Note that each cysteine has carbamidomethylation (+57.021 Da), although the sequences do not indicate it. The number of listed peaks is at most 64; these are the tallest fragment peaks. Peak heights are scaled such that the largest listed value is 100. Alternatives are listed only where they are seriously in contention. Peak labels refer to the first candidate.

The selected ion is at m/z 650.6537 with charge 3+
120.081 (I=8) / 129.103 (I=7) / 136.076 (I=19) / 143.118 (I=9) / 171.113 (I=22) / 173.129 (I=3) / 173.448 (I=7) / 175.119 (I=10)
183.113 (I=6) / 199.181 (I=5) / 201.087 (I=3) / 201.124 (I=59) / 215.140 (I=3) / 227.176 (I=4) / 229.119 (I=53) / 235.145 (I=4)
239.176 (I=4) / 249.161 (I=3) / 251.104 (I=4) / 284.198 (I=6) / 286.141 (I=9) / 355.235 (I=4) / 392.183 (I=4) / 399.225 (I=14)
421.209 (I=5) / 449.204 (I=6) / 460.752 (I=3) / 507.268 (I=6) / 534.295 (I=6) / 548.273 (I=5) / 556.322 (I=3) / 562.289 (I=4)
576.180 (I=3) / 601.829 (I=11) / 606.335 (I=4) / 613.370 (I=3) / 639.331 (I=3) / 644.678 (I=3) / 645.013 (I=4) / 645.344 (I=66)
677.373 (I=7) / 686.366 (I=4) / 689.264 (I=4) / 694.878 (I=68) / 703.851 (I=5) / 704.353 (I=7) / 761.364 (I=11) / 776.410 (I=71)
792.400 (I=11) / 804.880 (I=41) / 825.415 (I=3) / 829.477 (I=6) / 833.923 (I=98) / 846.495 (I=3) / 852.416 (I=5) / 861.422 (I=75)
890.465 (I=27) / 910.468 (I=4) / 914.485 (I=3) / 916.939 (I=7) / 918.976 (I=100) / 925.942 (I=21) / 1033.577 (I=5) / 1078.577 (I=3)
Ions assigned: y1+ (175.119), y4+ (507.268), y5+ (606.335), y6+ (677.373), y7+ (792.400), y8++ (460.752), y9+ (1033.577), y11++ (639.331), y12++ (703.851), y13++ (761.364), y14++ (804.880), y15++ (861.422), y16++ (925.942), b2+ (229.119), y15-H2O++ (852.416), y16-H2O++ (916.939), a2+ (201.124), internal-DAV (286.141), imm F (120.081), y12++ iso1 (704.353)
Suggested sequence: VELSDEDEIKDAVNAFR, probability 99%
PTMs: none
Error: +0.8 ppm
Cleavages seen: 13 of 16
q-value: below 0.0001
Order not shown by the fragments: D7-E8, N14-F16

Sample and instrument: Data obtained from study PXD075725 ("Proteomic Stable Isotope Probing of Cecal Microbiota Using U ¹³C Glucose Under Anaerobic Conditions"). Sample details: organism: mouse cecal microbiota; treatment: 100% U-13C glucose labelling; medium: deoxygenated M9 medium with 0.3 g/L sodium thioglycolate; setting: anaerobic incubation. Digest: trypsin. For these measurements the instrument was Orbitrap Fusion Lumos and fragmentation was done by HCD.